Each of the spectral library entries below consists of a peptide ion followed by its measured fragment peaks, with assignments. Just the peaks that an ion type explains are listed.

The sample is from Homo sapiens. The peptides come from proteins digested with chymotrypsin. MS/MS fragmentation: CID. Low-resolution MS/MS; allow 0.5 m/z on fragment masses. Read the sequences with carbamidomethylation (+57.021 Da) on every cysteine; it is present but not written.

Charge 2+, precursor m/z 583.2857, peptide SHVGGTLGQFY
x=182.13 y=8 y(1)
x=225.14 y=2 b(2)
x=324.23 y=3 b(3)
x=329.15 y=59 y(2)
x=381.22 y=3 b(4)
x=438.21 y=4 b(5)
x=457.19 y=3 y(3)
x=492.89 y=89 b(10) 2+
x=497.19 y=3 y(4)-NH3
x=514.27 y=11 y(4)
x=539.24 y=9 b(6)
x=540.16 y=2 b(6) iso1
x=574.52 y=55 p-H2O 2+
x=627.32 y=6 y(5)
x=634.33 y=5 b(7)-H2O
x=652.35 y=26 b(7)
x=653.29 y=4 b(7) iso1
x=709.37 y=7 b(8)
x=728.40 y=3 y(6)
x=785.39 y=3 y(7)
x=819.41 y=3 b(9)-H2O
x=837.44 y=100 b(9)
x=838.48 y=22 b(9) iso1
x=842.39 y=5 y(8)
x=941.53 y=5 y(9)
x=984.48 y=44 b(10)
x=985.50 y=12 b(10) iso1
Confidence: very strong